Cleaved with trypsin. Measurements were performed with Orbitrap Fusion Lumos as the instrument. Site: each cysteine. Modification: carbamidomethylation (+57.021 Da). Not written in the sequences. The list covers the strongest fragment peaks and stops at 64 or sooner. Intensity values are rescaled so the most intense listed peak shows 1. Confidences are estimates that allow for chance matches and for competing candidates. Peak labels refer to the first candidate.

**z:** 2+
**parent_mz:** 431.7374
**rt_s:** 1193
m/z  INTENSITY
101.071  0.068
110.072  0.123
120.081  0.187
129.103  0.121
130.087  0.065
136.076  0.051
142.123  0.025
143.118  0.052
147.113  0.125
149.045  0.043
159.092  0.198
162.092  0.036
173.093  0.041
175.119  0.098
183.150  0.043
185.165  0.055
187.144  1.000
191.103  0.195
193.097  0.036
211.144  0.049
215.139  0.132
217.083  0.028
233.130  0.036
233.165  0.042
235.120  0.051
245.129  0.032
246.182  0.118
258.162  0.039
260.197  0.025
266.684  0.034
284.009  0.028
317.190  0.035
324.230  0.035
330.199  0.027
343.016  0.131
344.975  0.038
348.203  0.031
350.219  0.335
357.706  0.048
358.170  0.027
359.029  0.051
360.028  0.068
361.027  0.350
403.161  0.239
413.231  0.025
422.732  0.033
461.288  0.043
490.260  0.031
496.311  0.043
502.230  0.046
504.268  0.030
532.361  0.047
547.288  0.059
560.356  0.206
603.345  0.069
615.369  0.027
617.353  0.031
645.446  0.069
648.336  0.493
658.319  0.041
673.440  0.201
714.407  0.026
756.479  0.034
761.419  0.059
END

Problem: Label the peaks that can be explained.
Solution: {"129.103": "y1-H2O", "130.087": "y1-NH3", "147.113": "y1", "159.092": "imm. W", "187.144": "a2", "215.139": "b2", "246.182": "y2", "403.161": "internal-TDW", "422.732": "prec-H2O++", "502.230": "internal-TDWV", "547.288": "y4", "648.336": "y5", "761.419": "y6"}

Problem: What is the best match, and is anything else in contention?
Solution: {"TLTDWVK": 0.98}

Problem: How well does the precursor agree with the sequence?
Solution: The expected m/z is 431.7371, making the error +0.7 ppm.